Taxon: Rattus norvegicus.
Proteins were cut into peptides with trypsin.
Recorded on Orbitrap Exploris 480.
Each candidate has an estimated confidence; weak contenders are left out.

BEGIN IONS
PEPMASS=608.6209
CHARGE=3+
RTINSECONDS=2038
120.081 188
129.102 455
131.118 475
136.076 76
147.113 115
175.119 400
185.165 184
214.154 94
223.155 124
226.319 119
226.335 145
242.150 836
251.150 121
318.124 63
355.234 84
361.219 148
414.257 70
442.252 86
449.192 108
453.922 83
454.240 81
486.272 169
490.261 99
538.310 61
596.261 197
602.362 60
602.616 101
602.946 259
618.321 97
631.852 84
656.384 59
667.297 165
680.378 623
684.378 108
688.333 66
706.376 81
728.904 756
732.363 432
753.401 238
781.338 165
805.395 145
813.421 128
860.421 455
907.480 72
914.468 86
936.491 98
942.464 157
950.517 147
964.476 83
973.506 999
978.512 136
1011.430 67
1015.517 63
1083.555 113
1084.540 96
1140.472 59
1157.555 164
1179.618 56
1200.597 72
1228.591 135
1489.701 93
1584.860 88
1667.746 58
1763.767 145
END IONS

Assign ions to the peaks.
imm. F at 120.081, y1 at 175.119, y2-17 at 318.124, a3 at 414.257, b3 at 442.252, y3 at 449.192, b4-17 at 538.310, y4 at 596.261, prec-18(3+) at 602.616, prec-17(3+) at 602.946, a5 at 656.384, y5 at 667.297, b5 at 684.378, b11(2+) at 688.333, y6 at 781.338, b6 at 813.421, a7 at 914.468, b7 at 942.464, y8 at 1011.430, y9 at 1140.472, b9 at 1157.555, a10 at 1200.597, b10 at 1228.591, b12 at 1489.701, y13 at 1667.746

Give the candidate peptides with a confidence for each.
RRELEEETNAFNC[Carbamidomethyl]R [0.99]
Probable co-eluting peptide: LQLQNQESVR [z=2] - b2 at 242.150, b3 at 355.234, y3 at 361.219, y4 at 490.261, y5 at 618.321, y6 at 732.363, y7 at 860.421, y8 at 973.506